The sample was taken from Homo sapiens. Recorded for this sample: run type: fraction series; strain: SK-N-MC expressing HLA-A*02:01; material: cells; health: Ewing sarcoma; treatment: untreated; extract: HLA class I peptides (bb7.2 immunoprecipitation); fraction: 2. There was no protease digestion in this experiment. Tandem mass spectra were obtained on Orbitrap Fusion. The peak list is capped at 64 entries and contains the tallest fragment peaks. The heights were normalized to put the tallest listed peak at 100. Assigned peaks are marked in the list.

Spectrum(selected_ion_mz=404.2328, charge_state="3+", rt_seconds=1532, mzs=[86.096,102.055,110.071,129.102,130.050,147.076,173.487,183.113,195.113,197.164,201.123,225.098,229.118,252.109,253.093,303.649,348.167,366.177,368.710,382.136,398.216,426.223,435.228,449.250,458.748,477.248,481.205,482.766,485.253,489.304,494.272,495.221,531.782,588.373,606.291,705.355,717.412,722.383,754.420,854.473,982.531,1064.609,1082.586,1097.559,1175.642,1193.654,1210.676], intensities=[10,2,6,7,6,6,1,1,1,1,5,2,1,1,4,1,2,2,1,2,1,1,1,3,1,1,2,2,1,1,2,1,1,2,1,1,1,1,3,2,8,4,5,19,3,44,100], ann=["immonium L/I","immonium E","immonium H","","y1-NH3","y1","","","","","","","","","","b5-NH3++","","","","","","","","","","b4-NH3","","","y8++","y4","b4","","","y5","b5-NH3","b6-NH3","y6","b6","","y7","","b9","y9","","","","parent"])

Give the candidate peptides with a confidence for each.
KLDHEVKTLQ
P(correct): 99%
Close rivals: nothing close

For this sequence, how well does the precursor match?
That is an error of +4.0 ppm, since the calculated m/z is 404.2312.

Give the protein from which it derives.
Biogenesis of lysosome-related organelles complex 1 subunit 1 (BLOC1S1, P78537), residues 83 to 92.

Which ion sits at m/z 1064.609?
The m/z 1064.609 peak is b9, meaning the first 9 residues (KLDHEVKTL), charge 1+.

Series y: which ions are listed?
y1, y4, y5, y6, y7, y8 and y9.